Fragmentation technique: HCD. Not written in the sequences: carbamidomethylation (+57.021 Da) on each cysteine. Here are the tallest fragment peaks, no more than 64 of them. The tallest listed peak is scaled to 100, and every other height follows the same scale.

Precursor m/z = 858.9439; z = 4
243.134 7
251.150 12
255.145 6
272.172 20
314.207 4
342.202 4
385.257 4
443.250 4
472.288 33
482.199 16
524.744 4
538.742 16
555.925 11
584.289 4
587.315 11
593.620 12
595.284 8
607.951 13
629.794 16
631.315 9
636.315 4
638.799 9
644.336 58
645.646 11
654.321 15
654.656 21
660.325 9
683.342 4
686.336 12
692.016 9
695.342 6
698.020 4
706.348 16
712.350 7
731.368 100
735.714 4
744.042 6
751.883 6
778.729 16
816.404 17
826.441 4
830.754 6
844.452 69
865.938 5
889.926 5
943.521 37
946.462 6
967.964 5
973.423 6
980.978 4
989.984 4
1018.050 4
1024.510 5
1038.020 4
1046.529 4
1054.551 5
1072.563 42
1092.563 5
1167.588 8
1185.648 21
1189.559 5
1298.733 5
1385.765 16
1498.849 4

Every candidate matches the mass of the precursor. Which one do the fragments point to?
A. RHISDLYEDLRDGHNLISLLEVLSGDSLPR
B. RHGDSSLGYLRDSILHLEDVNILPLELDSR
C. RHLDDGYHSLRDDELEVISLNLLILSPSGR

A = RHISDLYEDLRDGHNLISLLEVLSGDSLPR.

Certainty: 0.90
Explained peaks: int. LE (243.13); int. HI (251.15); y(2)-NH3 (255.15); y(2) (272.17); int. LIS (314.21); int. LEV (342.20); y(3) (385.26); int. SLLE (443.25); y(4) (472.29); y(5) (587.32); y(6) (644.34); b(17)+++ (683.34); y(7) (731.37); y(8)-H2O (826.44); y(8) (844.45); y(9) (943.52); y(19)++ (1018.05); b(17)++ (1024.51); b(28)+++ (1054.55); y(10) (1072.56); y(11) (1185.65); y(12) (1298.73); y(13) (1385.77); y(14) (1498.85)